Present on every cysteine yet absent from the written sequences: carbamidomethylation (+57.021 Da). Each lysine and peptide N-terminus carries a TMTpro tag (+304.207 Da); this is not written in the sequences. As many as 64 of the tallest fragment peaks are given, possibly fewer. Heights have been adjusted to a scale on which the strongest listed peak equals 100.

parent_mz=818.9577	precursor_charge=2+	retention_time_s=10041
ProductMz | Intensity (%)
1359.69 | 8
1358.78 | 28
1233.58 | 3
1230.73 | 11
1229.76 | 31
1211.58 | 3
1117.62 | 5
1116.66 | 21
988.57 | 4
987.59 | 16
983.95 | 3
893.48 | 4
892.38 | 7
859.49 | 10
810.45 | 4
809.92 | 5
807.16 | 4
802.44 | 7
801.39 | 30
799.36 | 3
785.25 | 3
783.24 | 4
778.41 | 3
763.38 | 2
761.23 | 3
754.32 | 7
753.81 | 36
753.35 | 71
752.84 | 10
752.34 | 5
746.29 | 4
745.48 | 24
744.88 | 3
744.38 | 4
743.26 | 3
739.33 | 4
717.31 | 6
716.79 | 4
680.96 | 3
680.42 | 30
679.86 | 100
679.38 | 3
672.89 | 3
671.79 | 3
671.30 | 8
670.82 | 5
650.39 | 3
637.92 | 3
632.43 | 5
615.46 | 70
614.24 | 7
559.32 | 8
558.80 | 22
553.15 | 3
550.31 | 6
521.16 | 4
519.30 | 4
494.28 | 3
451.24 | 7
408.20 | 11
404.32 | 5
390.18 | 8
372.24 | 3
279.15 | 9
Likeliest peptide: VDLLNQEIEFL, probability 99%
Modified residues: only the fixed ones
Calculated monoisotopic mass: 1635.9044 Da
Intensity explained: 30%
Cleavage: one end was not made by the enzyme
Order taken from the database: F10-L11
Peak labels:
279.15,y2 +FL
408.20,y3 +E
521.16,y4 +I
650.39,y5 +E
778.41,y6 +Q
892.38,y7 +N
1233.58,y10 +DLL
404.32,b1 +V
519.30,b2 +D
745.48,b4 +LL
859.49,b5 +N
987.59,b6 +Q
1116.66,b7 +E
1229.76,b8 +I
1358.78,b9 +E
390.18,y3-H2O
809.92,parent-H2O++
746.29,b4 iso1
893.48,y7 iso1
1117.62,b7 iso1
1230.73,b8 iso1
1359.69,b9 iso1

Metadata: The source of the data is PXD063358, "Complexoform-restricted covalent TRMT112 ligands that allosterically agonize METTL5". The biological source of the sample is Homo sapiens. Sample conditions: strain: Ramos; material: cells; extract: streptavidin enrichment of probe-labelled proteins (protein-directed ABPP); method: TMT multiplex, MS3, Orbitrap; multiplexed conditions: DMSO or competitors FWG-1A, FWG-1B, FWG-2A, FWG-2B (50 µM, 3 h) followed by alkyne probes FWG-3A, FWG-3B, FWG-4A, FWG-4B (10 µM, 1 h); fraction: 06. Protein cleavage by trypsin. Fragmentation used: CID. MS2 resolution: low (0.5 m/z tolerance).